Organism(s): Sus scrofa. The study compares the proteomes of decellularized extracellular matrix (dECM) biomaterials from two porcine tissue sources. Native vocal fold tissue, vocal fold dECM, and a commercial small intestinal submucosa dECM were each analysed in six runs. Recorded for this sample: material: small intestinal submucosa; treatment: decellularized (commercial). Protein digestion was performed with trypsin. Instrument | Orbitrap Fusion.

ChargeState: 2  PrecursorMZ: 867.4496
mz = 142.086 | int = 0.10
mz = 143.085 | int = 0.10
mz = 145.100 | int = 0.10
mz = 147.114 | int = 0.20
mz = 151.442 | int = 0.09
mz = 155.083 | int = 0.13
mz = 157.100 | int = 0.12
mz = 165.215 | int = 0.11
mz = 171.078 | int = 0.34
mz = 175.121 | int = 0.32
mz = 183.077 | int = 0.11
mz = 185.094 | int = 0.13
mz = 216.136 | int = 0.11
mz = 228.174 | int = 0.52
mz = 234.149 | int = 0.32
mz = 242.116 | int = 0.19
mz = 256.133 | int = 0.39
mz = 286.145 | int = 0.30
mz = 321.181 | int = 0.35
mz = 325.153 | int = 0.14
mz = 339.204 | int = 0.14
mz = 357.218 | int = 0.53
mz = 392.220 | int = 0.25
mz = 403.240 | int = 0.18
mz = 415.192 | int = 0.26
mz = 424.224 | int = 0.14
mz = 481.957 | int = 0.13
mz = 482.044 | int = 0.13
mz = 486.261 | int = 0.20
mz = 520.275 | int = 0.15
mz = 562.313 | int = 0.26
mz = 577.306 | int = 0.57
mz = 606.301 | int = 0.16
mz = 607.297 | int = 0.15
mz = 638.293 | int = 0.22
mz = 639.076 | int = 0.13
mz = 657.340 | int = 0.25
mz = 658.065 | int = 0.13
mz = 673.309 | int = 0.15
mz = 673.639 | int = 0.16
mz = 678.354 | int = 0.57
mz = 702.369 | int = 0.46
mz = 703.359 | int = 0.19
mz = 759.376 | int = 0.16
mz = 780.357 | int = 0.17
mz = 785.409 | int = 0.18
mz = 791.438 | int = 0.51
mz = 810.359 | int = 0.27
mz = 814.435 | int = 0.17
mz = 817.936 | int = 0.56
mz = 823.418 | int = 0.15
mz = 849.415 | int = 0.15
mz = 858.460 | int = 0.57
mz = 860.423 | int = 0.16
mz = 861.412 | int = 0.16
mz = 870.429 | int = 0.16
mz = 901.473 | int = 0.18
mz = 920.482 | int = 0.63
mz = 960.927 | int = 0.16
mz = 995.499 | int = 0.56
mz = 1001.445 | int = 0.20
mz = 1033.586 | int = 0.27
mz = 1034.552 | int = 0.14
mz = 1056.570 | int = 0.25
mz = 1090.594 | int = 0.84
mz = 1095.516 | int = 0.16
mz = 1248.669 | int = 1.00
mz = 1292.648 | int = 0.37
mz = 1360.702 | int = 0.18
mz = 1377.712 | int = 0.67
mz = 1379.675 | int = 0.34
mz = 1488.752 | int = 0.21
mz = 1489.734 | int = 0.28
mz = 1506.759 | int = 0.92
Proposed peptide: VKEEGTGLELTGQASSK
Chance of being right: 99%
Lower-ranked matches: nothing close
Modified residues: none | Elemental formula: C72H124N20O29 | Calculated mass: 1732.8843 Da | Matched intensity: 52% | Bonds covered: 14 of 16 | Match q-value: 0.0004 | Observed mass: 1732.885 Da
Matched peaks:
y1	147.114
y2-H2O	216.136
b2	228.174
y2	234.149
y3	321.181
b3-H2O	339.204
b3	357.218
y4	392.220
b4	486.261
y5	520.275
y6	577.306
y7	678.354
b16-H2O++	785.409
y8	791.438
b8	814.435
y16++	817.936
precursor-H2O++	858.460
y9	920.482
b10	1056.570
y11	1090.594
y13	1248.669
y14	1377.712
y15-H2O	1488.752
y15-NH3	1489.734
y15	1506.759